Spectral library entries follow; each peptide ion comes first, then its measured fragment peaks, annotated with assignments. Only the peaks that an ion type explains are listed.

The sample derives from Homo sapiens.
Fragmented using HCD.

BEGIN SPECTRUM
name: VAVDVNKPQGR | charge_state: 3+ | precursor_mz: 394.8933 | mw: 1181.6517
mz|RelativeIntensity|assignment
143.1190|466|a2
171.1139|288|b2
175.1202|62|y1
187.1088|173|internal-VD-CO
214.1198|27|internal-VN
215.1042|135|internal-VD
226.1199|243|internal-PQ
232.1423|27|y2
243.1471|99|internal-NK
286.1433|65|internal-AVD
314.1739|19|internal-VDV
329.1485|23|internal-DVN
360.2009|18|y3
391.2241|18|y7-NH3²⁺
399.7368|33|y7²⁺
439.2435|33|y4-H2O
457.2545|999|y4
506.7888|36|y9²⁺
585.3522|148|y5
682.3668|79|y6-NH3
699.3951|265|y6
781.4416|22|y7-NH3
798.4642|75|y7
END SPECTRUM
Confidence in the match: firm

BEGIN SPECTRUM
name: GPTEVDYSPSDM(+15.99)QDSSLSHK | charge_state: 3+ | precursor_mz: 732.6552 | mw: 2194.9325
mz|RelativeIntensity|assignment
155.0819|234|b2
185.0924|37|internal-SP
199.1082|74|internal-PT
213.0877|95|internal-TE-H2O
228.1350|38|a3
231.0980|117|internal-TE
238.1191|185|b3-H2O
251.1034|85|internal-YS
256.1297|246|b3
284.1729|99|y2
300.1196|77|internal-PSD
328.1505|38|internal-PTE
357.1773|55|a4
366.1307|76|internal-DYS
367.1624|216|b4-H2O
371.2050|173|y3
385.1728|215|b4
456.2473|135|a5
466.2330|113|b5-H2O
484.2433|125|b5
484.2908|36|y4
524.7426|63|y9²⁺
571.3218|73|y5
581.2580|36|b6-H2O
599.2716|81|b6
642.2991|189|y12-CH4SO²⁺
658.3543|222|y6
665.2905|142|y12-H2O²⁺
674.2968|999|y12²⁺
685.8130|106|y13-CH4SO²⁺
690.2420|37|internal-PSDM(+15.99)QD
708.8082|93|y13-H2O²⁺
709.3127|141|y13-H2O²⁺ isotope
717.8138|423|y13²⁺
726.9848|64|prec-NH3³⁺
762.3344|98|b7
773.3806|232|y7
799.3464|243|y14²⁺
831.3539|77|b8-H2O
847.8564|57|y15-H2O²⁺
848.3472|47|y15-NH3²⁺
849.3644|131|b8
856.8594|260|y15²⁺
884.4169|76|y8-NH3
901.4442|128|y8
906.3945|248|y16²⁺
961.9115|72|y17-H2O²⁺
962.4218|134|y17-H2O²⁺ isotope
970.9173|65|y17²⁺
971.4238|90|y17²⁺ isotope
1021.4432|107|y18²⁺
1048.4747|103|y9
1250.5428|87|y11
1283.5969|129|y12-CH4SO
1329.5742|71|y12-H2O
1347.5885|326|y12
1370.6183|36|y13-CH4SO
1434.6246|106|y13
END SPECTRUM
Confidence in the match: firm

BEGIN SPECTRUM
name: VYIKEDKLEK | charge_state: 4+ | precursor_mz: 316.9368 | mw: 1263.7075
mz|RelativeIntensity|assignment
129.1034|558|y1-H2O
130.0874|117|y1-NH3
136.0768|999|Y immonium
147.1140|163|y1
235.1457|91|a2
242.1888|34|internal-IK
249.1617|399|internal-YI-CO
250.6594|30|y4-NH3²⁺
258.1468|128|y2-H2O
259.1734|38|y4²⁺
276.1577|65|y2
277.1576|34|internal-YI
334.8682|68|y8³⁺
355.1636|35|internal-KED-H2O
371.2318|37|y3-H2O
372.2025|82|y6-H2O²⁺
373.1732|61|internal-KED
381.2101|30|y6²⁺
389.2227|219|y9³⁺
436.2519|79|y7-H2O²⁺
436.7440|270|y7-NH3²⁺
445.2565|398|y7²⁺
486.2607|78|internal-IKED
492.7925|40|y8-H2O²⁺
501.2720|61|internal-KEDK
501.7999|177|y8²⁺
517.3392|62|y4
534.2954|37|internal-YIKE
614.3547|72|y5-H2O
632.3668|83|y5
743.3984|121|y6-H2O
761.4103|322|y6
889.5061|65|y7
END SPECTRUM
Confidence in the match: firm

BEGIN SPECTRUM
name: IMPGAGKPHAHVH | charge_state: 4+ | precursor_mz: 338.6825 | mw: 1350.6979
mz|RelativeIntensity|assignment
110.0720|503|H immonium
155.0821|171|internal-PG
156.0772|999|y1
186.1243|306|internal-GK
209.1033|63|internal-HA
217.1377|736|a2
226.1190|49|internal-PGA
235.1191|114|internal-PH
237.1344|115|y2-H2O
245.1323|40|b2
255.1459|153|y2
257.1612|35|internal-AGK
283.1415|54|internal-PGAG
308.1720|132|internal-AHV
349.1823|109|y6²⁺
369.8661|928|y11³⁺
392.2049|61|y3
411.2354|139|internal-PGAGK
413.2277|170|y7²⁺
441.7384|61|y8²⁺
443.2162|41|internal-PHAH
463.2451|185|y4
477.2612|220|y9²⁺
505.7699|760|y10²⁺
542.2823|177|internal-PHAHV
554.2949|243|y11²⁺
600.3028|43|y5
697.3561|551|y6
END SPECTRUM
Confidence in the match: firm